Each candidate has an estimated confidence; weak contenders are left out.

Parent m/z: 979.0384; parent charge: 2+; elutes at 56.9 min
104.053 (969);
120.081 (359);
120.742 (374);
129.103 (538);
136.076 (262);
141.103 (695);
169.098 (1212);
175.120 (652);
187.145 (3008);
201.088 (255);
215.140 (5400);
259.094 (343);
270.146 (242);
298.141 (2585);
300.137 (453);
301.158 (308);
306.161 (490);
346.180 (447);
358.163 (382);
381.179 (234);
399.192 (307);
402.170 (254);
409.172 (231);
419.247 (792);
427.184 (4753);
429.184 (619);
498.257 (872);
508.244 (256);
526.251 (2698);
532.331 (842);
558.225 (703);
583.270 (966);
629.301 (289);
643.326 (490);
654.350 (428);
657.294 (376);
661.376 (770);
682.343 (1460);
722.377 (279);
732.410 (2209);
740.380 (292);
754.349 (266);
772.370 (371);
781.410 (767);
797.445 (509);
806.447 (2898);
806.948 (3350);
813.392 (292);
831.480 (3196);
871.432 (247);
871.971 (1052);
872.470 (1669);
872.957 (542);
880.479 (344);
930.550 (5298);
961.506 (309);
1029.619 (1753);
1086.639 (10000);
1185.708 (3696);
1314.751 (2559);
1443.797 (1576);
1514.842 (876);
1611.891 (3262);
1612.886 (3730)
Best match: TLMPAEEVGVVVAEILMR (secure, 99%)
Mods: none | Explained intensity: 86% | Bonds covered: 16 of 17 | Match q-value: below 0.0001 | Protein's organism: Nitratidesulfovibrio vulgaris | Neutral mass: 1956.062 Da | Order not fixed by the main ion series: T1-L2
Fragment ions: 175.120: y1; 306.161: y2; 419.247: y3; 532.331: y4; 661.376: y5; 732.410: y6; 831.480: y7; 930.550: y8; 1029.619: y9; 1086.639: y10; 1185.708: y11; 1314.751: y12; 1443.797: y13; 1514.842: y14; 1611.891: y15; 806.447: y15^2+; 871.971: y16^2+; 215.140: b2; 346.180: b3; 871.432: b8; 797.445: y15-H2O^2+; 754.349: b7-H2O; 187.145: a2; 141.103: internal-PA-CO; 169.098: internal-PA; 201.088: internal-AE; 259.094: internal-EE; 298.141: internal-PAE; 300.137: internal-MPA; 358.163: internal-EEV; 427.184: internal-PAEE; 429.184: internal-MPAE; 526.251: internal-PAEEV; 104.053: imm. M; 806.948: y15^2+ isotope; 872.470: y16^2+ isotope; 1612.886: y15 isotope

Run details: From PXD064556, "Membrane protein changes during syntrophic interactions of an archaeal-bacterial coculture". The study covers Nitratidesulfovibrio vulgaris str. Hildenborough and Methanococcus maripaludis S2. Experimental condition: material: whole cells; medium: CCMA medium, anaerobic, 37 °C; time: stationary phase. The digesting enzyme was trypsin. Fragmentation was carried out by HCD, with Orbitrap Exploris 480 as the instrument.